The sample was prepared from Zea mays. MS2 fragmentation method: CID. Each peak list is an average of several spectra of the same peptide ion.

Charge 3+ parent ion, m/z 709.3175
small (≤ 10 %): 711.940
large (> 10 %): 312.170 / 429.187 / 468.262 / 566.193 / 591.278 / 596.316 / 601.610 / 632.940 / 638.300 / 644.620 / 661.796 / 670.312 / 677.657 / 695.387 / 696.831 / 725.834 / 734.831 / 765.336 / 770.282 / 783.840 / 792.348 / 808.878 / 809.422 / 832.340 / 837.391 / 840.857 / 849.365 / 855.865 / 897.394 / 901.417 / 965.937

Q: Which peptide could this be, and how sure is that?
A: EGEINDEGTEGDANVQGVHR
Assignment confidence: 99%
Competing matches: none

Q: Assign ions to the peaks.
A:
ion	m/z
y16 2+	849.365
y13 2+	670.312
y5	596.316
y15 2+	792.348
y6	695.387
y14 2+	734.831
y11 2+	591.278
y4	468.262
y7	809.422
y17-NH3 2+	897.394
y14-H2O 2+	725.834
y15-NH3 2+	783.840
y2	312.170
b4	429.187
y16-NH3 2+	840.857
y13-NH3 2+	661.796
b7-NH3	770.282

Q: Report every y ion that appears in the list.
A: y2, y4, y5, y6, y7, y11, y13, y14, y15 and y16.